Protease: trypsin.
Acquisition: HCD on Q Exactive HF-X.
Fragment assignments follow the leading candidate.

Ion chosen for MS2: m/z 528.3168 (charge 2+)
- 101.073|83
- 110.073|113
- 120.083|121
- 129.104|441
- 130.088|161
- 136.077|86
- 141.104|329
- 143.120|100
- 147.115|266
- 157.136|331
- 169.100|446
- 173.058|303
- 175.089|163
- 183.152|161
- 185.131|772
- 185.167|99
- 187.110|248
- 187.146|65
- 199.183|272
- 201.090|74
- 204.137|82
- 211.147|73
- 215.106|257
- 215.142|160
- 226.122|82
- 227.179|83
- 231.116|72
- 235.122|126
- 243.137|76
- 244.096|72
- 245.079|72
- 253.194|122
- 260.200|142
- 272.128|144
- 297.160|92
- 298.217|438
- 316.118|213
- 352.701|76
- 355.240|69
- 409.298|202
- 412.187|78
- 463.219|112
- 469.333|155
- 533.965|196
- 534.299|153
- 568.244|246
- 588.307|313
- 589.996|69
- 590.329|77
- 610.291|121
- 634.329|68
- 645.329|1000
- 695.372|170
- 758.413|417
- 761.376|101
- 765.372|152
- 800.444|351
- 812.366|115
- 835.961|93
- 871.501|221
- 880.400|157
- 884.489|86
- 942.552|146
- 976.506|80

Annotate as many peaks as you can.
147.115 → y1
588.307 → y6
645.329 → y7
758.413 → y8
871.501 → y9
185.131 → b2
298.217 → b3
129.104 → y1-H2O
130.088 → y1-NH3
157.136 → a2
226.122 → PGA internal
355.240 → ALIG internal

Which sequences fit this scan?
IALIGPGAESK
How sure: 99%
Other possibilities: none found

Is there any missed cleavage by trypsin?
Zero.

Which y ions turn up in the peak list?
y1, y6, y7, y8 and y9.

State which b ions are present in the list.
b2 and b3.